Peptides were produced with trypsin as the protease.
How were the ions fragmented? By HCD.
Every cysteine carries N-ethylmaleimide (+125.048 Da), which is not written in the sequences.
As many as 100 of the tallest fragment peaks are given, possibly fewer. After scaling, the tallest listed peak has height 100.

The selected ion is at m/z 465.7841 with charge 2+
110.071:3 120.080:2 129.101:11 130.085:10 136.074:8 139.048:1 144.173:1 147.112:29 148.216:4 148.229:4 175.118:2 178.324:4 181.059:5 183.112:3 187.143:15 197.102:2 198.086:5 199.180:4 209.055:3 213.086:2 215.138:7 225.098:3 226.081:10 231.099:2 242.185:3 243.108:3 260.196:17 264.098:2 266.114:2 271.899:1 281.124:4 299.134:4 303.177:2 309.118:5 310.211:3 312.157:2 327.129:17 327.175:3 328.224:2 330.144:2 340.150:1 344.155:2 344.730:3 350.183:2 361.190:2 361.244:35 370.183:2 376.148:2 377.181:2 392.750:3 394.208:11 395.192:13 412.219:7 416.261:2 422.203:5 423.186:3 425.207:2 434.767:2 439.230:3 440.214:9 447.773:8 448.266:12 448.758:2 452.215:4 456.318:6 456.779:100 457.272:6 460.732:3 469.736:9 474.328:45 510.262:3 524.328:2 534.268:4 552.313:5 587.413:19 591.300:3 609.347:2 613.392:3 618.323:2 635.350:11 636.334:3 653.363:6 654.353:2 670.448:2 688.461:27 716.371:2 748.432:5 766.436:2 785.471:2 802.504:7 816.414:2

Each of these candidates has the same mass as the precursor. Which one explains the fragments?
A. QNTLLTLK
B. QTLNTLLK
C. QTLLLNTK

The answer is A. Matched b and y ions stand at 10 for A, 4 for B and 2 for C.

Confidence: 99%
Matched peaks: 129.101 = y1-H2O, 130.085 = y1-NH3, 147.112 = y1, 187.143 = internal TL-CO, 215.138 = internal TL, 225.098 = b2-H2O, 226.081 = b2-NH3, 242.185 = y2-H2O, 243.108 = b2, 260.196 = y2, 310.211 = internal TLL-H2O, 327.129 = b3-NH3, 328.224 = internal TLL, 344.155 = b3, 344.730 = y6++, 361.244 = y3, 392.750 = y7-H2O++, 439.230 = b4-H2O, 440.214 = b4-NH3, 456.318 = y4-H2O, 456.779 = p-H2O++, 457.272 = p-NH3++, 474.328 = y4, 552.313 = b5-H2O, 587.413 = y5, 653.363 = b6-H2O, 654.353 = b6-NH3, 670.448 = y6-H2O, 688.461 = y6, 766.436 = b7-H2O, 785.471 = y7-NH3, 802.504 = y7